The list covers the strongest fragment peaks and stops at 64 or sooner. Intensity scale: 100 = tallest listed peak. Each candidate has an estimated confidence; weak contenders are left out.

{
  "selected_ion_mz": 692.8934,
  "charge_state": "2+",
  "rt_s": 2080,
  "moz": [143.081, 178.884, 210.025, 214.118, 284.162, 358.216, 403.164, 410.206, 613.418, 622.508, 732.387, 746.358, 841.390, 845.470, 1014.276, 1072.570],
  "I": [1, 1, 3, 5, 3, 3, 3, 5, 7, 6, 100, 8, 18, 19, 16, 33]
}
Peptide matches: {"AAAVNIIPTSTGAAK": "90%"}
Modified residues: none
Precursor mass error: +0.0 ppm
Bonds covered: 4 of 14
Source protein: Glyceraldehyde-3-phosphate dehydrogenase (gapA, A0AAI9EKG6)
Location: 202-216
Protein's organism: Clavibacter nebraskensis
Precursor neutral mass: 1383.772 Da
What each peak is:
mz,ion
143.08,b2
214.12,b3
410.21,b5-NH3
732.39,y8
845.47,y9

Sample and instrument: The sample comes from Clavibacter nebraskensis NCPPB 2581. Sample conditions: material: bacterial secretome; strain: DOAB232 (weakly aggressive); medium: tomato xylem sap (non-host). The digesting enzyme was trypsin. MS instrument: Q Exactive.